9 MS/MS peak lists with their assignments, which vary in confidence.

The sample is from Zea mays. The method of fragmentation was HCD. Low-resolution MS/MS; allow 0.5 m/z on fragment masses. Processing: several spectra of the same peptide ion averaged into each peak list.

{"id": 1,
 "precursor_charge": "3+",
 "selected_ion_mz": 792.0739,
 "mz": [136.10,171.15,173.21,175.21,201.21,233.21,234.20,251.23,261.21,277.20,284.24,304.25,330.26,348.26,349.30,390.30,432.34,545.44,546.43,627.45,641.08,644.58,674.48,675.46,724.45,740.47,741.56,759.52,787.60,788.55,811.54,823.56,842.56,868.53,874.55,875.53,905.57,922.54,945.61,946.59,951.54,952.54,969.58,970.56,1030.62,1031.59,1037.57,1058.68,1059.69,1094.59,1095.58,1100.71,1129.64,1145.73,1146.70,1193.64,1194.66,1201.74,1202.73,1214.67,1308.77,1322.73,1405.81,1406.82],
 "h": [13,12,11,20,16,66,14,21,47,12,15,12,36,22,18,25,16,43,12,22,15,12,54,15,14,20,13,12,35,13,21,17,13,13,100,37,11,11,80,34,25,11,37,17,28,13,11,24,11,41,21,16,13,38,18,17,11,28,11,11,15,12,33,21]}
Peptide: LHAASM(ox)LAGTPYSLASLELQER (prob. 99%)
Modified residues: oxidation on M6
Peak annotations: 874.55 [y7], 945.61 [y8], 233.21 [b2-18], 674.48 [y5], 545.44 [y4], 1145.73 [y10], 875.53 [y7+i], 969.58 [b10], 787.60 [y6], 946.59 [y8+i], 1405.81 [y12], 951.54 [b10-18], 1058.68 [y9], 627.45 [b6], 1406.82 [y12+i], 811.54 [b8], 251.23 [b2], 175.21 [y1], 740.47 [b7], 1146.70 [y10+i], 970.56 [b10+i], 432.34 [y3], 1100.71 [b21(2+)], 1308.77 [y11], 675.46 [y5+i], 788.55 [y6+i], 868.53 [b9], 136.10 [immonium Y], 546.43 [y4+i], 304.25 [y2], 1059.69 [y9+i], 952.54 [b10-18+i]

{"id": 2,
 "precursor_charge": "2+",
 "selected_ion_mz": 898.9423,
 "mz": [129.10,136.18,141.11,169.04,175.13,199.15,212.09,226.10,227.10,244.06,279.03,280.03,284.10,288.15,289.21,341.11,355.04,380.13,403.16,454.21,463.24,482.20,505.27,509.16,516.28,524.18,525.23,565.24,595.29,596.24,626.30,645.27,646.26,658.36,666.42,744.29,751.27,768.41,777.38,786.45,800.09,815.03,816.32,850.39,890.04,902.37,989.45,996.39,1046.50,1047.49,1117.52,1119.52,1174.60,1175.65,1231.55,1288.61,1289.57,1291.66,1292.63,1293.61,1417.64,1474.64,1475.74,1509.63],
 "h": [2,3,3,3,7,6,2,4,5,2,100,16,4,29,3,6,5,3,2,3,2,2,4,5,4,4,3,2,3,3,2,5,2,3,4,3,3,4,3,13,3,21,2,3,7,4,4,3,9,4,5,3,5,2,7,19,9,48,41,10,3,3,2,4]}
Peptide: PAGPGEGGGAGSSAVELDLR (prob. 99%)
Modified residues: none
Peak annotations: 288.15 [y2], 815.03 [y18(2+)], 1288.61 [y14], 786.45 [y17(2+)], 1046.50 [y10], 1289.57 [y14+i], 1231.55 [y13], 890.04 [precursor-18(2+)], 175.13 [y1], 509.16 [b6], 645.27 [y5], 1117.52 [y11], 1174.60 [y12], 226.10 [b3], 516.28 [y4], 1047.49 [y10+i], 1509.63 [b18], 989.45 [y9], 902.37 [y8], 751.27 [b10], 1417.64 [y15], 1474.64 [y16], 595.29 [a8], 850.39 [y19(2+)], 744.29 [y6], 169.04 [b2], 380.13 [b5], 141.11 [a2], 1175.65 [y12+i], 1475.74 [y16+i], 646.26 [y5+i], 403.16 [y3]

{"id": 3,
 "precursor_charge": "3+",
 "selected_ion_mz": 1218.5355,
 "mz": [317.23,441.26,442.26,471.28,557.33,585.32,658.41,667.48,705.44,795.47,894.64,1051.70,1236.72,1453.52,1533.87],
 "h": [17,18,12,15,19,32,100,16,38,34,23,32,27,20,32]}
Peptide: MNDSDGIPETIDEETETDEPAQADGVVHPEDVAK (prob. 60%)
Peak annotations: 658.41 [y6], 705.44 [a7], 795.47 [y7], 1236.72 [y12], 894.64 [y8], 317.23 [y3], 471.28 [b9-18(2+)]

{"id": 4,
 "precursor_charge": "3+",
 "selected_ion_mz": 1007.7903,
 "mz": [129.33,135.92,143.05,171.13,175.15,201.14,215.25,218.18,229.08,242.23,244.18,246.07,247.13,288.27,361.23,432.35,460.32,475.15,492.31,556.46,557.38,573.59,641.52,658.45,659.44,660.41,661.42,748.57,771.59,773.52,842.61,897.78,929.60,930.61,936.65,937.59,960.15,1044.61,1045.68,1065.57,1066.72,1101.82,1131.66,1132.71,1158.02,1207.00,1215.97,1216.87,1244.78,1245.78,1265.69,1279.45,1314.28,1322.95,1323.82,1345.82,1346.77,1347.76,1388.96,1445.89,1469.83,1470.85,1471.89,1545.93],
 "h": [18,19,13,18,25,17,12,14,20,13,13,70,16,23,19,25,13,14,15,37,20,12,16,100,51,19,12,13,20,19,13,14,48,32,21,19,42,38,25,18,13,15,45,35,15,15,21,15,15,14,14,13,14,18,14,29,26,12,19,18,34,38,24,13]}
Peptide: MNMDVDNEN(deam)FQHTVTLSDGTIPEGTVR (prob. 35%) or MNMDVDNENFQ(deam)HTVTLSDGTIPEGTVR (prob. 30%) or MNMDVDN(deam)ENFQHTVTLSDGTIPEGTVR (prob. 30%)
Positional isomers that this scan does not fully resolve.
Peak annotations, taking the likeliest candidate: 658.45 [y6], 246.07 [b2], 659.44 [y6+i], 929.60 [y9], 1131.66 [y11], 1044.61 [y10], 1132.71 [y11+i], 930.61 [y9+i], 1345.82 [y13], 1346.77 [y13+i], 1045.68 [y10+i], 175.15 [y1], 432.35 [y4], 229.08 [b2-17], 771.59 [y7], 773.52 [y15(2+)], 1388.96 [y25(2+)], 1445.89 [y26(2+)], 1101.82 [y20(2+)], 1244.78 [y12], 492.31 [b4], 475.15 [b4-17 or b8(2+)], 1314.28 [y24-18(2+)], 1245.78 [y12+i], 1265.69 [y23(2+)], 218.18 [a2], 1545.93 [y15]

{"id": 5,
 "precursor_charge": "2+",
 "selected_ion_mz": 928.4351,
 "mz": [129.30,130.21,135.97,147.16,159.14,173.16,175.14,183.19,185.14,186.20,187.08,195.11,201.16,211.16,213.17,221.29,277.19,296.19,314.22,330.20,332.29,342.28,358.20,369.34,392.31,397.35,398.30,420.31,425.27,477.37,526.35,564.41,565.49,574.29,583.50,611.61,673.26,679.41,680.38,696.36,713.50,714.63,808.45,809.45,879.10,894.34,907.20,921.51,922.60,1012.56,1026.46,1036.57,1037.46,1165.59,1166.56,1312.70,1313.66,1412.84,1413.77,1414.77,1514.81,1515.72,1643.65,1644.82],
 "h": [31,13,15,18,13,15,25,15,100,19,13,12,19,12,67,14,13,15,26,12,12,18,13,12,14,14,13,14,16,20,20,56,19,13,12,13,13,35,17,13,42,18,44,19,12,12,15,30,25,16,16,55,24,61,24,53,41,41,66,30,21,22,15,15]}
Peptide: LVETTFEDLEDSGC(cam)IK (prob. 99%)
Modified residues: carbamidomethylation on C14
Peak annotations: 185.14 [a2], 213.17 [b2], 1413.77 [y12], 1165.59 [y10], 564.41 [y5], 1036.57 [y9], 1312.70 [y11], 808.45 [y7], 1313.66 [y11+i], 679.41 [y6], 129.30 [y1-18], 921.51 [y8], 1414.77 [y12+i], 314.22 [a3], 1037.46 [y9+i], 1166.56 [y10+i], 1515.72 [y13+i], 1514.81 [y13], 477.37 [y4], 526.35 [b5-18], 565.49 [y5+i], 809.45 [y7+i], 147.16 [y1], 342.28 [b3], 680.38 [y6+i], 425.27 [b4-18], 420.31 [y3], 583.50 [y10(2+)]

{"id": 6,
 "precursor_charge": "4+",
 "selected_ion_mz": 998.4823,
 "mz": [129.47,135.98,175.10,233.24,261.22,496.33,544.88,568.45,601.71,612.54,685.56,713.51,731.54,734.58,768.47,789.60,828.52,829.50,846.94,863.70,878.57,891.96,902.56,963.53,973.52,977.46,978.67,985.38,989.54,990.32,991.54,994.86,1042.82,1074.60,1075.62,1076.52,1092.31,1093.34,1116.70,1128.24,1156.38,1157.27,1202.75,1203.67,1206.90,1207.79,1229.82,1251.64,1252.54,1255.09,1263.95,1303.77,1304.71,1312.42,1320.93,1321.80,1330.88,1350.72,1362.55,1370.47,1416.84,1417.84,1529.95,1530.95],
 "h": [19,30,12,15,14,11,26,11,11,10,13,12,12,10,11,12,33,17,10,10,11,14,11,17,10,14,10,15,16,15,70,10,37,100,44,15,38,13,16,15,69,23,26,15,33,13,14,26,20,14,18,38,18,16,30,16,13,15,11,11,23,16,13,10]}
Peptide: LFHDSLDYPYVNN(deam)TGAVDEFYLLTKPEYSGPAPTR (prob. 60%) or LFHDSLDYPYVN(deam)NTGAVDEFYLLTKPEYSGPAPTR (prob. 40%)
Positional isomers that this scan does not fully resolve.
Peak annotations, taking the likeliest candidate: 1074.60 [y10], 991.54 [b8], 1156.38 [y21(2+)], 1075.62 [y10+i], 1092.31 [y19(2+)], 1303.77 [y12], 1042.82 [y18(2+)], 828.52 [b7], 1206.90 [y22(2+)], 135.98 [immonium Y], 1320.93 [y24(2+)], 1202.75 [y11], 1251.64 [b10], 544.88 [b9(2+)], 1416.84 [y13], 1252.54 [b10+i], 1304.71 [y12+i], 829.50 [b7+i], 963.53 [a8], 1417.84 [y13+i], 1203.67 [y11+i], 985.38 [y17(2+)], 1350.72 [b11], 233.24 [a2], 977.46 [y9], 261.22 [b2], 1529.95 [y14], 685.56 [y7], 713.51 [b6], 175.10 [y1], 496.33 [b8(2+) or b4-17], 1530.95 [y14+i], 973.52 [b8-18 or b25(3+)]

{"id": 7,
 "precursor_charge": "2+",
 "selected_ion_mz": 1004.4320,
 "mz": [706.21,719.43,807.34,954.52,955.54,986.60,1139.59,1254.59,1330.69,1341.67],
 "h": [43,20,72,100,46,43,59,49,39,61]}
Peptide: QFGYGNSDNAFTDESEVK (prob. 90%)
Modified residues: none
Peak annotations: 954.52 [y8], 807.34 [y7], 1341.67 [y12], 1139.59 [y10], 1254.59 [y11], 955.54 [y8+i], 706.21 [y6], 719.43 [y13-18(2+)]

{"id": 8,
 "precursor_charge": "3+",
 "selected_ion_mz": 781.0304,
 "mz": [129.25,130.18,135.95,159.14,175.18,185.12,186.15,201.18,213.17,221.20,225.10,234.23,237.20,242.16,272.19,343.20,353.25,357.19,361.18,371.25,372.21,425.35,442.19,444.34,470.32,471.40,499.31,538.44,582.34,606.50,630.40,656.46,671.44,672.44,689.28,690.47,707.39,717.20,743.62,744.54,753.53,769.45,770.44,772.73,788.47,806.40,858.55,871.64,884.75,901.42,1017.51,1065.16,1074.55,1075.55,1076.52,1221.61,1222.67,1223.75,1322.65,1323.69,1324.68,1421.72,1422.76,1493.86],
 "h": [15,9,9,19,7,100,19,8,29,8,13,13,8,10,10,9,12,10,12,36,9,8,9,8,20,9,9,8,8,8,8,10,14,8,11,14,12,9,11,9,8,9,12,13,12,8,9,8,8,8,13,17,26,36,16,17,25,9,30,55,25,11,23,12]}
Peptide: LVTGSDSSTAVTFGC(cam)N(deam)SWVHSK (prob. 99%)
Modified residues: carbamidomethylation on C15 and deamidation on N16
Peak annotations: 185.12 [a2], 1323.69 [y11 or b14], 1075.55 [y9], 371.25 [y3 or b4], 213.17 [b2], 1222.67 [y10], 1422.76 [y12], 470.32 [y4], 159.14 [immonium W], 1065.16 [y20(2+)], 1076.52 [y9+i], 129.25 [y1-18], 234.23 [y2], 353.25 [b4-18 or y3-18], 1493.86 [y13], 743.62 [y21(3+) or y6], 656.46 [y5], 858.55 [y7], 442.19 [y11(3+)], 1223.75 [y10+i], 471.40 [y4+i], 538.44 [y9(2+)], 901.42 [b10-18]

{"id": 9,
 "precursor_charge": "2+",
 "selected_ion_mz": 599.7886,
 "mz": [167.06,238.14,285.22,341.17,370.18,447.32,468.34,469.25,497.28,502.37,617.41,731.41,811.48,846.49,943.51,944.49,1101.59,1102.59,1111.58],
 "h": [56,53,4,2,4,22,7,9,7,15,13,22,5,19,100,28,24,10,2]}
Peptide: PSAPDNAVQDGK (prob. 99%)
Modified residues: none
Peak annotations: 943.51 [y9], 167.06 [b2-18], 238.14 [b3-18], 944.49 [y9+i], 1101.59 [y11], 731.41 [y7], 447.32 [y4], 846.49 [y8], 617.41 [y6], 1102.59 [y11+i], 468.34 [b5]